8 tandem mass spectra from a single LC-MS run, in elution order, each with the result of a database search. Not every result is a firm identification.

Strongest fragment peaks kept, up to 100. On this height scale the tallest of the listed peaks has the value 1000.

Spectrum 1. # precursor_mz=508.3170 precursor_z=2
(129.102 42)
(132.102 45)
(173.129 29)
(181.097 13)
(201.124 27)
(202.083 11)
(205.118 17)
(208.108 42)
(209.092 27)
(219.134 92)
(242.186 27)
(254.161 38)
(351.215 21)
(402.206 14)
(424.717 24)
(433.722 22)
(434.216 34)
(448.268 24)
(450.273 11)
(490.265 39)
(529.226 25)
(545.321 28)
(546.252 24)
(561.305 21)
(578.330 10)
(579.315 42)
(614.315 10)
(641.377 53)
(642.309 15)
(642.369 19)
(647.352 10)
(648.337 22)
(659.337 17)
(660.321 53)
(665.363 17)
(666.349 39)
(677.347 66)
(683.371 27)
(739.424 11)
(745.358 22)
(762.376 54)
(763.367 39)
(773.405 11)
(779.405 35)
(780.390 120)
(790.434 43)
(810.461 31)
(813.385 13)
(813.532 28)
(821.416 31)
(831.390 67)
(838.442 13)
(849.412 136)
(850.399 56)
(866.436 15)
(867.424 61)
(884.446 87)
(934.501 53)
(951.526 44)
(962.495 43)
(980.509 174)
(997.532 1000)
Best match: TTANVRIIK
Match probability: 60%
Could also be: none close
Measured neutral mass: 1014.619 Da
Fragment annotation: y1-H2O 129.102; y2-H2O 242.186; b7-NH3 739.424; y7 813.532
Looks chimeric with: RPPPPPPASV (2+), giving y2 205.118; b2 254.161; b3 351.215; b4 448.268; b5 545.321; b6 642.369; b8 810.461

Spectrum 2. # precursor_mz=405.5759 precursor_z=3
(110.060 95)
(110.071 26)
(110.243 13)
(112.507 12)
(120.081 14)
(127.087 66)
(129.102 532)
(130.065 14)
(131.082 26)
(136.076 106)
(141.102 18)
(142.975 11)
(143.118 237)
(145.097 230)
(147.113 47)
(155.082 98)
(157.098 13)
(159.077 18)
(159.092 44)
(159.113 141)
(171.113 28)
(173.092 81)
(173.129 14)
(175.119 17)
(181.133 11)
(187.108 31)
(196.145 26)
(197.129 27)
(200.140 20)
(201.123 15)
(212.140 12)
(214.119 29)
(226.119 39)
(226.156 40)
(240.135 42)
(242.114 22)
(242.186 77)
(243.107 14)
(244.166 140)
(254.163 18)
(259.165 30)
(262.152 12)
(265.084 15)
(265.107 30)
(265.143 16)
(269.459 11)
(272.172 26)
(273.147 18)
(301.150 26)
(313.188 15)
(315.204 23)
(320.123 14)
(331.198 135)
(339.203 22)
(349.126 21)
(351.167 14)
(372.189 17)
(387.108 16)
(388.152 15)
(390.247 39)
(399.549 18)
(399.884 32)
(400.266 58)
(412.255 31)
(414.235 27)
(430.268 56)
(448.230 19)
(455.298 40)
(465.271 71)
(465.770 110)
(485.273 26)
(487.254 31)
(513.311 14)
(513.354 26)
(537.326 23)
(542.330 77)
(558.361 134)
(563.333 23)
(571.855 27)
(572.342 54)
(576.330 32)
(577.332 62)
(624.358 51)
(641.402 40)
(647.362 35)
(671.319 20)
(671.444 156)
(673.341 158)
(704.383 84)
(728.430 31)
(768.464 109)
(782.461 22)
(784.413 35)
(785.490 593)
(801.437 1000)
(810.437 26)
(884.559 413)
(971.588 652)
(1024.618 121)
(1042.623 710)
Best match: ATASVNLKVSPK
Match probability: 99%
Could also be: none close
Chemical formula: C53H95N15O17
Mass error: +2.3 ppm
From protein: PC4 and SFRS1-interacting protein (PSIP1, O75475)
Location: 168-179
Measured neutral mass: 1213.706 Da
Fragment annotation: y1-H2O 129.102; int. AS-CO 131.082; a2 145.097; y1 147.113; b2-H2O 155.082; y3-H2O 2+ 157.098; int. AS 159.077; int. SV-CO 159.113; b2 173.092; int. SV 187.108; int. VN 214.119; b3-H2O 226.119; y2-H2O 226.156; int. LK 242.186; y2 244.166; int. SVN 301.150; y3-H2O 313.188; int. KVS 315.204; y3 331.198; int. ASVN 372.189; y4-H2O 412.255; int. SVNL 414.235; y4 430.268; int. VNLK 455.298; y5 558.361; y11-H2O 2+ 563.333; y11 2+ 572.342; y6 671.444; y7-NH3 768.464; y7 785.490; y8 884.559; y9 971.588; y10-H2O 1024.618; y10 1042.623
Looks chimeric with: QLYWSHPRK (3+), giving y3 400.266; y4 537.326; y5 624.358; y6 810.437

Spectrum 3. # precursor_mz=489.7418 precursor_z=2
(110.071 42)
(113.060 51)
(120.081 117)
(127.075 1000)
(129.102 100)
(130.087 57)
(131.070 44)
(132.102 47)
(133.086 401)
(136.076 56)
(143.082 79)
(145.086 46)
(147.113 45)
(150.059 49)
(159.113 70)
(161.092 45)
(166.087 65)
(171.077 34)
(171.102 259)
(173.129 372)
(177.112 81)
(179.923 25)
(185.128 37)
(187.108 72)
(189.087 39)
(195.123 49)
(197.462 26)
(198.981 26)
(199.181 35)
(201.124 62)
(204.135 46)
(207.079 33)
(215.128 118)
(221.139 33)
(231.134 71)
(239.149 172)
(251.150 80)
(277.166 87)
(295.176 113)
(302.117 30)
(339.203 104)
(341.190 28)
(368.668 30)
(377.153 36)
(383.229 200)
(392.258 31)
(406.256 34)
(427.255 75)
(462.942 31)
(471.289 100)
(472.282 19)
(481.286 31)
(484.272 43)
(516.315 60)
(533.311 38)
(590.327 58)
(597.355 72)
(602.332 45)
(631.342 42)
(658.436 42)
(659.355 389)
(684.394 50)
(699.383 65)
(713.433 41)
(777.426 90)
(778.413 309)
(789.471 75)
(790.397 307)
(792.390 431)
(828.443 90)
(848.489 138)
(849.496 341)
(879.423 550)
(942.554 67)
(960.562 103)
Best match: STMGMGPLGK
Match probability: 90%
Could also be: none close
Chemical formula: C40H71N11O13S2
Mass error: +1.7 ppm
From protein: Treacle protein (TCOF1, Q13428)
Location: 510-519
Measured neutral mass: 977.469 Da
Fragment annotation: y1-H2O 129.102; y1-NH3 130.087; y1 147.113; a2 161.092; b2-H2O 171.077; y2-NH3 187.108; b2 189.087; y2 204.135; b3-H2O 302.117; b4 377.153; y5 471.289; y6 602.332; y7 659.355; y8 790.397

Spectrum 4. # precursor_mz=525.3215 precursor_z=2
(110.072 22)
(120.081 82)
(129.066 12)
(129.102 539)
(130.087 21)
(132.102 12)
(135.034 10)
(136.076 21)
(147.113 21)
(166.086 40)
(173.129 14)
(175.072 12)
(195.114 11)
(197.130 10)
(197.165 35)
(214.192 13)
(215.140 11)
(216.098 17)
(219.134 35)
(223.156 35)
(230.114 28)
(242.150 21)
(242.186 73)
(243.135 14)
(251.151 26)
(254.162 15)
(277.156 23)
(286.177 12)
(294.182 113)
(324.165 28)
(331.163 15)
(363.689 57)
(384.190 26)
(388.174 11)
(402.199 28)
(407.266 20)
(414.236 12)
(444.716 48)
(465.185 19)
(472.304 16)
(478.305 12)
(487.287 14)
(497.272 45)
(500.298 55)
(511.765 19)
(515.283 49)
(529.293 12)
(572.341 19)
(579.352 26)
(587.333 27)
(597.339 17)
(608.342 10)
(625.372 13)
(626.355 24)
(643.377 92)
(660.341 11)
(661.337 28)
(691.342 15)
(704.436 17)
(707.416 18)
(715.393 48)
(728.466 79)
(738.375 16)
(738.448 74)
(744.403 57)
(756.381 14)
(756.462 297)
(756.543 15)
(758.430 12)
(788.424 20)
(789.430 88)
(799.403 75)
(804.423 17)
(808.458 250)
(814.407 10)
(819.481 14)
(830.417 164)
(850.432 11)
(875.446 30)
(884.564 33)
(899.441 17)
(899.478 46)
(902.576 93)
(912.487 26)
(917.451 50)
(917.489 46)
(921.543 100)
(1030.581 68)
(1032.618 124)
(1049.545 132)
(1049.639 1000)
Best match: KITQTALKF
Match probability: 99%
Could also be: none close
Chemical formula: C49H84N12O13
Mass error: +0.3 ppm
From protein: Lysophosphatidylcholine acyltransferase 2 (LPCAT2, Q7L5N7)
Location: 105-113
Measured neutral mass: 1048.628 Da
Fragment annotation: F immonium 120.081; y1 166.086; a2 214.192; b2 242.186; y2-NH3 277.156; int. TAL 286.177; y2 294.182; int. TQT 331.163; int. TQTA 402.199; y3 407.266; int. QTAL 414.236; y4 478.305; b5 572.341; y5 579.352; b6-H2O 625.372; b6-NH3 626.355; b6 643.377; y6 707.416; a7 728.466; b7-H2O 738.448; b7 756.462; y7 808.458; b8 884.564; y8 921.543; precursor 1049.639

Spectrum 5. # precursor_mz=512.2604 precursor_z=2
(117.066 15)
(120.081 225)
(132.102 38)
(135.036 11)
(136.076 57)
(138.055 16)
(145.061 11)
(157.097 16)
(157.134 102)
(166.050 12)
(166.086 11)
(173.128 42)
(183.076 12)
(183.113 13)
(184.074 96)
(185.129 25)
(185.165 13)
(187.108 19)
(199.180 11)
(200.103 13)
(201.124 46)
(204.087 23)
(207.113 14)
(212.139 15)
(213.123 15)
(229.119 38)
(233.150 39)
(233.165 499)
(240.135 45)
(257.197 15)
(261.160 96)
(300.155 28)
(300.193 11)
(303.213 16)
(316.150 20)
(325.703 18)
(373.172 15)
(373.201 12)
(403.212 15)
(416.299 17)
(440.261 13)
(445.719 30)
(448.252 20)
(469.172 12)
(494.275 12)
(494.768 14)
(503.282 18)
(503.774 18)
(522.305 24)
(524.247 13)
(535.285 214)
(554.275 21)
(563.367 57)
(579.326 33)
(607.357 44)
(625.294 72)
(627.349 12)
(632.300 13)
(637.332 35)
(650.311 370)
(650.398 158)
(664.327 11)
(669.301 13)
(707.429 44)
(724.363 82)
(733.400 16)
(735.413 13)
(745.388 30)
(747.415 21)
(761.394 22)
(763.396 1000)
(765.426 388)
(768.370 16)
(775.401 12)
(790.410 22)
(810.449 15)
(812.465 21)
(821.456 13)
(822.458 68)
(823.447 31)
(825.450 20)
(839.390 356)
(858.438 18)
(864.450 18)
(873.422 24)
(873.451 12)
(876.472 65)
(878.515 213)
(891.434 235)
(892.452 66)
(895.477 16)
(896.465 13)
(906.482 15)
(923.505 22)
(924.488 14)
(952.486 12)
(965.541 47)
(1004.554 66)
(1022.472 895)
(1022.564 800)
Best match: ALDVTRDSF
Match probability: 90%
Could also be: none close
Chemical formula: C44H70N12O16
Mass error: +2.9 ppm
From protein: CLIP-associating protein 1 (CLASP1, Q7Z460)
Location: 962-970
Measured neutral mass: 1022.506 Da
Fragment annotation: F immonium 120.081; a2 157.134; y1 166.086; b2 185.129; b3 300.155; y4 524.247; y5 625.294; y6 724.363; y7 839.390; b8 858.438
Looks chimeric with: FIIDSSRSV (2+), giving b2 261.160; y4 448.252; y5 535.285; y6 650.311; y7 763.396

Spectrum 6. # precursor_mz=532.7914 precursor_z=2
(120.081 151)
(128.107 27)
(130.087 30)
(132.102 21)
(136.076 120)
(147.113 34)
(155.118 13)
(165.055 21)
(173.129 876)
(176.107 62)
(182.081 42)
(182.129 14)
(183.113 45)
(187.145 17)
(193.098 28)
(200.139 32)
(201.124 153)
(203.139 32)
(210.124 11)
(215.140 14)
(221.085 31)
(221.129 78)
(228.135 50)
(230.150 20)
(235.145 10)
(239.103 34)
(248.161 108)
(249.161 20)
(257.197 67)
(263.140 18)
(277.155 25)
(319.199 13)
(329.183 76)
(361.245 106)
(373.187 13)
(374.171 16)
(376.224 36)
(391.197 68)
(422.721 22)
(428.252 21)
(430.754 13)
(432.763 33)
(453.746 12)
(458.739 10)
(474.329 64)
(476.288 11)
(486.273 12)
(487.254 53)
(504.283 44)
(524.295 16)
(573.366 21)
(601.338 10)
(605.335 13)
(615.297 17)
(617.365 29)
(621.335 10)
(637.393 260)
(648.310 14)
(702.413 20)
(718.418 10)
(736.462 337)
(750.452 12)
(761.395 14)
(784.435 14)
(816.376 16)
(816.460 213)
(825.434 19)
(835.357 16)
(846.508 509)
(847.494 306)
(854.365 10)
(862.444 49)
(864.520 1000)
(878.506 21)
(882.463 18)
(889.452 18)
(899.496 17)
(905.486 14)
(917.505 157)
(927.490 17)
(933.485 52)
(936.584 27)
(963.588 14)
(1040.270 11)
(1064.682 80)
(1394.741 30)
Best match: FTNERLTAL
Match probability: 90%
Could also be: none close
Chemical formula: C47H77N13O15
Mass error: +1.9 ppm
From protein: Sarcolemmal membrane-associated protein (SLMAP, Q14BN4)
Location: 369-377
Measured neutral mass: 1063.568 Da
Fragment annotation: F immonium 120.081; y1 132.102; y2 203.139; a2 221.129; b7-H2O 2+ 422.721; y5 573.366; b5 648.310; y6 702.413; b6 761.395; y7 816.460; b7 862.444; y8-H2O 899.496; a8 905.486; y8 917.505; b8 933.485
Looks chimeric with: TVQVYIITK (2+), giving y1 147.113; b2 201.124; y2 248.161; b3 329.183; y3 361.245; b4 428.252; y4 474.329; y5 637.393; y6 736.462; y7 864.520; y8 963.588

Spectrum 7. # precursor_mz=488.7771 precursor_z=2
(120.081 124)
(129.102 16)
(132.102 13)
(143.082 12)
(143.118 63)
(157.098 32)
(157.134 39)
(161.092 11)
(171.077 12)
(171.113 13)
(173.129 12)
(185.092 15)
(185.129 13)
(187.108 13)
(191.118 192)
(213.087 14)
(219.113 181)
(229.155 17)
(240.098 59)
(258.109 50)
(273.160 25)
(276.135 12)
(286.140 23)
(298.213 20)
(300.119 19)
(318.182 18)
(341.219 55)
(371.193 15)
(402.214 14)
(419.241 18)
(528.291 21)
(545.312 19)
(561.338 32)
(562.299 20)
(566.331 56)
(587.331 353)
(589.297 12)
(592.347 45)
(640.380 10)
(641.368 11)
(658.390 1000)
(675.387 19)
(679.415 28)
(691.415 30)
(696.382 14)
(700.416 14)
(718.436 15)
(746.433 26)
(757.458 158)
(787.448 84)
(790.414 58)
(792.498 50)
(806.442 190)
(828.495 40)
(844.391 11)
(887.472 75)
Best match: AVDVFQVAK
Match probability: 90%
Could also be: none close
Chemical formula: C45H73N11O13
Mass error: +0.7 ppm
From protein: Receptor-type tyrosine-protein phosphatase gamma (PTPRG, P23470)
Location: 1376-1384
Measured neutral mass: 975.540 Da
Fragment annotation: F immonium 120.081; y1-H2O 129.102; a2 143.118; b2 171.113; b3 286.140; y5 592.347; y6 691.415; y7 806.442
Looks chimeric with: SPDLKMGNL (2+), giving y1 132.102; b2 185.092; b3 300.119; y5 562.299; y6 675.387; y7 790.414; y8 887.472

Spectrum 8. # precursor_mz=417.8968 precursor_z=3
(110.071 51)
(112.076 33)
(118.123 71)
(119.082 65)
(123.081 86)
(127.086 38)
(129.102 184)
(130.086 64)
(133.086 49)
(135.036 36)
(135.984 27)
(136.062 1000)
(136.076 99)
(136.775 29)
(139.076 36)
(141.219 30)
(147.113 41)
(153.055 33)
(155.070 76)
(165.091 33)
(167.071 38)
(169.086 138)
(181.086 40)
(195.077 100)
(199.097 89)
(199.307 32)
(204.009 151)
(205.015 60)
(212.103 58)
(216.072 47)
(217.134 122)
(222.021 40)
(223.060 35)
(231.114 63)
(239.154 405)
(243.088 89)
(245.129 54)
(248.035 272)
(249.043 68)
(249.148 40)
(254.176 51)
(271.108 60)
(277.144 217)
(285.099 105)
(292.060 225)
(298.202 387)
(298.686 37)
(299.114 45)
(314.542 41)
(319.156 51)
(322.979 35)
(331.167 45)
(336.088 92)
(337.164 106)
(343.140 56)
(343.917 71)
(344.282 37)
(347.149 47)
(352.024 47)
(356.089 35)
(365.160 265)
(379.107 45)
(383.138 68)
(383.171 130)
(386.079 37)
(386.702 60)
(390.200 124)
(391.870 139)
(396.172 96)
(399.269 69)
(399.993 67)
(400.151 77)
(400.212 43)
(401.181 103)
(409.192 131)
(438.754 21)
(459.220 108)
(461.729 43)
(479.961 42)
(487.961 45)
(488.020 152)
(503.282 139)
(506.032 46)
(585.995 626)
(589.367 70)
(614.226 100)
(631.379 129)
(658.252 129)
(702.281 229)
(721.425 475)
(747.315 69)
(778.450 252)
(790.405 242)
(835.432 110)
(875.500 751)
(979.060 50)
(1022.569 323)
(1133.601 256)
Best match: TQFPFKINEK
Match probability: 99%
Could also be: none close
Chemical formula: C59H90N14O16
Mass error: +2.1 ppm
From protein: Origin recognition complex subunit 3 (ORC3, Q9UBD5)
Location: 296-305
Measured neutral mass: 1250.669 Da
Fragment annotation: y1-H2O 129.102; y1-NH3 130.086; y1 147.113; b2-H2O 212.103; y3 390.200; y4 503.282; y5 631.379; y6 778.450; y7 875.500; y8 1022.569; y9-NH3 1133.601

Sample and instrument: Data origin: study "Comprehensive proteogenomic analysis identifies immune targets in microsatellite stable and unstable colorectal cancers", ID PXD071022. Derived from Homo sapiens. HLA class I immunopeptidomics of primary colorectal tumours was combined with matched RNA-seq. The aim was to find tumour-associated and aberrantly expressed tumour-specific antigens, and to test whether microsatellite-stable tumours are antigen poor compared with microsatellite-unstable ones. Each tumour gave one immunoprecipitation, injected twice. The sample: material: primary tumor tissue (colon); clinical group: gastrointestinal stromal tumor; extract: HLA class I peptides (W6/32 immunoprecipitation). The peptides were not produced by a protease digestion step. Which instrument? Orbitrap Ascend.